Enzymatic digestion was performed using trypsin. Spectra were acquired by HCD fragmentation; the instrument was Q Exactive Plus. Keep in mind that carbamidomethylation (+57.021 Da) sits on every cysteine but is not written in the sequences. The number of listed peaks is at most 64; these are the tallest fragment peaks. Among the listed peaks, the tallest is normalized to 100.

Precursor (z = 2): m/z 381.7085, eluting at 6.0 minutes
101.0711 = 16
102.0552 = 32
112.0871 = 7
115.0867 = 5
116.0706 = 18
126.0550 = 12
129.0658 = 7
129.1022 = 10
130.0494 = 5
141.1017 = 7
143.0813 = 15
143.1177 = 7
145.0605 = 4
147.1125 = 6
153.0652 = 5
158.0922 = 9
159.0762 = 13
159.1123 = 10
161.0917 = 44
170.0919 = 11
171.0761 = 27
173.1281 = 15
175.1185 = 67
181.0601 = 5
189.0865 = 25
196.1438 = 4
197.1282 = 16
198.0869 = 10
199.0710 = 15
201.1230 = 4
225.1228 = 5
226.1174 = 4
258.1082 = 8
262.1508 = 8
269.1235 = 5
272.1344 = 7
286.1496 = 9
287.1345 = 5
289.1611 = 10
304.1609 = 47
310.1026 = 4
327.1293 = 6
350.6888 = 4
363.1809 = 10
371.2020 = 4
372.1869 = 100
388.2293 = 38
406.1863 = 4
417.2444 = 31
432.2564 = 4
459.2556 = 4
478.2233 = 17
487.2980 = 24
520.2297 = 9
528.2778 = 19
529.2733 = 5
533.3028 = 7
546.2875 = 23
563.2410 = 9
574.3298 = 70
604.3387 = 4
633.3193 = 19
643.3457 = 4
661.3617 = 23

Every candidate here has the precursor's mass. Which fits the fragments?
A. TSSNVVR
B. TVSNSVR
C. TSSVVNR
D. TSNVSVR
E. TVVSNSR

The answer is C.

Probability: 99%
Marked peaks:
574.3298	y5
175.1185	y1
161.0917	a2
388.2293	y3
171.0761	b2-H2O
189.0865	b2
487.2980	y4
661.3617	y6
289.1611	y2
158.0922	y1-NH3
258.1082	b3-H2O
272.1344	y2-NH3
112.0871	Imm-R-NH3
643.3457	y6-H2O
371.2020	y3-NH3